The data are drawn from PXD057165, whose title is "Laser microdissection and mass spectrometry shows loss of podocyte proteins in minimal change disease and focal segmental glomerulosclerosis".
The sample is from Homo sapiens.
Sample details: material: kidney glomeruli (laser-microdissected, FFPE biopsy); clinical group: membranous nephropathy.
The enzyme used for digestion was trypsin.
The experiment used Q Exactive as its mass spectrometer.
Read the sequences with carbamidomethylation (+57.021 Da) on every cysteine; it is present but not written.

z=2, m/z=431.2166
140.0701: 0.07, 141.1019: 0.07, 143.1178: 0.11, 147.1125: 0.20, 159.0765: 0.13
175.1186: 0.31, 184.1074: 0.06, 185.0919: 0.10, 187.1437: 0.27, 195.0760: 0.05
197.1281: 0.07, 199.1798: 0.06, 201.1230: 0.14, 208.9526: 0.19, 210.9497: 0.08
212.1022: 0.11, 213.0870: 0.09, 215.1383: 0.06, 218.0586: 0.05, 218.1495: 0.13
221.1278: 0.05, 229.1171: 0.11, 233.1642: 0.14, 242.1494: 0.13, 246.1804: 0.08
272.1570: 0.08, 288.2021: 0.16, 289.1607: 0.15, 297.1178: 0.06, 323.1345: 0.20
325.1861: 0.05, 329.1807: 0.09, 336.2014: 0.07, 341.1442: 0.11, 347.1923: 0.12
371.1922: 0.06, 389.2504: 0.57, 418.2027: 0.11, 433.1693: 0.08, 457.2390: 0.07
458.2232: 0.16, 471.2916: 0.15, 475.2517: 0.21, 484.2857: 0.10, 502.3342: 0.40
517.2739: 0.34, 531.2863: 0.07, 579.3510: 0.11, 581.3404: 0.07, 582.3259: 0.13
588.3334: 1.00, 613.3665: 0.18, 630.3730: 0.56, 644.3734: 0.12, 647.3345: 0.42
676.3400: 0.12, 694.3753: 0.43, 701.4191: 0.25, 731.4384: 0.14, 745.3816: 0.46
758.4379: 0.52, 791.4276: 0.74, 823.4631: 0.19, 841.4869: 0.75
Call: GCLQDLR - 0.90
PTMs: only the fixed ones | Chemical formula: C34H60N12O12S | Calculated monoisotopic mass: 860.4174 Da | Mass error: +1.4 ppm | Share of listed intensity explained: 6% | Bonds covered: 4 of 6 | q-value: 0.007 | Species: Homo sapiens | Neutral mass: 860.419 Da | Residues whose order the peaks leave open: G1-C2, Q4-D5
Peak assignments: [(175.1186, "y1"), (218.0586, "b2"), (288.2021, "y2"), (531.2863, "y4"), (644.3734, "y5")]